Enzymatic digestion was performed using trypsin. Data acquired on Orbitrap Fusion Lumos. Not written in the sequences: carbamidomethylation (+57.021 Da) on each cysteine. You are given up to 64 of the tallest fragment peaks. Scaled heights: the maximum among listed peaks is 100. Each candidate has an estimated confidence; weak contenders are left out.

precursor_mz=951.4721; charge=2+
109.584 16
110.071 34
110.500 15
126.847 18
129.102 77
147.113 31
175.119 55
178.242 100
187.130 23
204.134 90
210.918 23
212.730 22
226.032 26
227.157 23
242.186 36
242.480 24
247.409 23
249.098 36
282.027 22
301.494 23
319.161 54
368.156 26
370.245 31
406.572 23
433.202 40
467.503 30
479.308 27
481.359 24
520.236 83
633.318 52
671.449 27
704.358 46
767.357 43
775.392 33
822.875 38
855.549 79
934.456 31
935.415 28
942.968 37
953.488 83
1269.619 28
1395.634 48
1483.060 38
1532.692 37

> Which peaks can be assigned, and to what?
  110.071 H immonium
  129.102 y1-H2O
  147.113 y1
  204.134 y2
  242.186 b2
  319.161 y3
  370.245 b3
  433.202 y4
  520.236 y5
  633.318 y6
  704.358 y7
  775.392 y8
  1269.619 b12
  1395.634 y14
  1532.692 y15

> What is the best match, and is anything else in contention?
IKQHEDGTFAAALSNDGK
Chance of being right: 99%
Other contenders: none close